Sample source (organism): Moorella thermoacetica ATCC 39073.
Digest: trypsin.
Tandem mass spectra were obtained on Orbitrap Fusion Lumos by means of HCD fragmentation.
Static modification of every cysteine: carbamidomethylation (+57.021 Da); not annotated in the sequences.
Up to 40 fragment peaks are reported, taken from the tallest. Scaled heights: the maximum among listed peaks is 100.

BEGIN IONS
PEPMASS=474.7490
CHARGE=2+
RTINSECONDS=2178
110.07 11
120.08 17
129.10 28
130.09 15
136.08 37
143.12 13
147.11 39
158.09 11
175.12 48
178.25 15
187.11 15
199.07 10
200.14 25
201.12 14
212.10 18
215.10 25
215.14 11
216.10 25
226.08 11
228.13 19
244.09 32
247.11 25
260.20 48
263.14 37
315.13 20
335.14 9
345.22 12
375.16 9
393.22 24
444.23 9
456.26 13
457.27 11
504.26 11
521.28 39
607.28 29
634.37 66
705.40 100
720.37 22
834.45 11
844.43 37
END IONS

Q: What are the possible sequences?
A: {"NEALQAFR": "confident, 99%"}

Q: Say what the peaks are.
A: 120.08 imm(F), 158.09 y_1-NH3, 175.12 y_1, 216.10 a_2, 226.08 b_2-H2O, 244.09 b_2, 315.13 b_3, 393.22 y_3, 504.26 y_4-NH3, 521.28 y_4, 634.37 y_5, 705.40 y_6, 834.45 y_7

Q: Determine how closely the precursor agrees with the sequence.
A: Expected m/z 474.7485; deviation +1.0 ppm.

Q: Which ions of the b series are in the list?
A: b2 and b3.

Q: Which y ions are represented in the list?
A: y1, y3, y4, y5, y6 and y7.